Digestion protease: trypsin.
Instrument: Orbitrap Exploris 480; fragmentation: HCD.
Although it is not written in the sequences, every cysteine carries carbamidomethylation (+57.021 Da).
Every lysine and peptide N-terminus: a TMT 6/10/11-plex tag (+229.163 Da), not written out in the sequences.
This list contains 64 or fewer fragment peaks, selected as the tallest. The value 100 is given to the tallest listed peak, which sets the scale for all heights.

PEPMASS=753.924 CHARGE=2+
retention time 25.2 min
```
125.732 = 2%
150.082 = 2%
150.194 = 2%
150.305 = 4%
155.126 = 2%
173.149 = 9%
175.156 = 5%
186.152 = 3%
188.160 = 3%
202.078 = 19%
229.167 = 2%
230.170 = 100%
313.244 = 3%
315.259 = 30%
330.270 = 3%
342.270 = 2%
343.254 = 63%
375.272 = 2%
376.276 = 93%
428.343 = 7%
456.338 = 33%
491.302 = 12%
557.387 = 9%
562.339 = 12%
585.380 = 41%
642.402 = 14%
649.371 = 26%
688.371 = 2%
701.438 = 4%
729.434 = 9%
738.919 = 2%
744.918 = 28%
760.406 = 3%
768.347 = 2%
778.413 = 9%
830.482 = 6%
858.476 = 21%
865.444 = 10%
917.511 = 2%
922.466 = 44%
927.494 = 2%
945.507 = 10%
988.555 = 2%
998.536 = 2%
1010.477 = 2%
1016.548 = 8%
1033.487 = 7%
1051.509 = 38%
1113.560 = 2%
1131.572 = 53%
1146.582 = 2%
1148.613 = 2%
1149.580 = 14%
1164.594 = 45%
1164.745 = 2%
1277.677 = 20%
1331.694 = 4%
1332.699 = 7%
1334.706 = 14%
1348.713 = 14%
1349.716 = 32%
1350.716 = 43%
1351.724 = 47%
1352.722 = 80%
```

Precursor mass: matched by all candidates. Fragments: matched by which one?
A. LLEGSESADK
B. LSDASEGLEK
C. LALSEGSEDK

A fits best.

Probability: 99%
Peak assignments: whole tag at 230.170, a1 at 315.259, b1 at 343.254, y1 at 376.276, a2 at 428.343, b2 at 456.338, y2 at 491.302, a3 at 557.387, y3 at 562.339, b3 at 585.380, b4 at 642.402, y4 at 649.371, a5 at 701.438, b5 at 729.434, precursor-H2O++ at 744.918, y5-H2O at 760.406, y5 at 778.413, a6 at 830.482, b6 at 858.476, y6 at 865.444, a7 at 917.511, y7 at 922.466, b7-H2O at 927.494, b7 at 945.507, a8 at 988.555, b8-H2O at 998.536, b8 at 1016.548, y8 at 1051.509, b9-H2O at 1113.560, b9 at 1131.572, y9-H2O at 1146.582, y9 at 1164.594